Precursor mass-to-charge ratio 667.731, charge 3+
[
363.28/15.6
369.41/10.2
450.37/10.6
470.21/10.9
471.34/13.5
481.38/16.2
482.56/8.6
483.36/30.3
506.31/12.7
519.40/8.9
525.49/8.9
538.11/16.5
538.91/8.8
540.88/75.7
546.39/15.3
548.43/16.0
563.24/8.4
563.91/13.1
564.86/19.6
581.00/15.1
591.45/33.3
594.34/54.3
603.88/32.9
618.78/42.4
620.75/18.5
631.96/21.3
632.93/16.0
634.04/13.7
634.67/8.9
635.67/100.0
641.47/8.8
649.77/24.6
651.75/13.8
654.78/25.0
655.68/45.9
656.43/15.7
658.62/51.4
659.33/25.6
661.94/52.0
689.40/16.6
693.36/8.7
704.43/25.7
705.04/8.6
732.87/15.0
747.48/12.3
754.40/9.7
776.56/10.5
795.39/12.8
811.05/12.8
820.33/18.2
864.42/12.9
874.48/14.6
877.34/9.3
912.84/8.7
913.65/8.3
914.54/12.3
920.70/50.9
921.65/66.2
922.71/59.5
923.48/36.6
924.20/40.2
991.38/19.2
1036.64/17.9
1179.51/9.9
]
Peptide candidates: {"(+304.21)-K(+304.21)LDDTPSGAGK(+304.21)": 0.90}
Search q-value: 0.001 | Protein: Chromobox protein homolog 8 (CBX8, Q9HC52) | Residues: 230-240 | Species: Homo sapiens | Precursor neutral mass: 2000.171 Da
Interpreted peaks: 540.88 [b4++] | 921.65 [y7] | 661.94 [p-H2O+++] | 591.45 [b5++] | 483.36 [b3++] | 1036.64 [y8] | 747.48 [b9++] | 369.41 [b1++]

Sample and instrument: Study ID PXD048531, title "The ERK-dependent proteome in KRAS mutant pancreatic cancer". Sample from Homo sapiens. The sample: material: cultured cells; health: pancreatic ductal adenocarcinoma (KRAS mutant); extract: total peptides (global proteome); multiplexed conditions: SCH772984 1 uM vs vehicle (DMSO), 1 h and 24 h; fraction: 8. Protease for the digest: trypsin. For these measurements the instrument was Orbitrap Fusion Lumos and fragmentation was done by CID. Fragment tolerance: 0.5 m/z.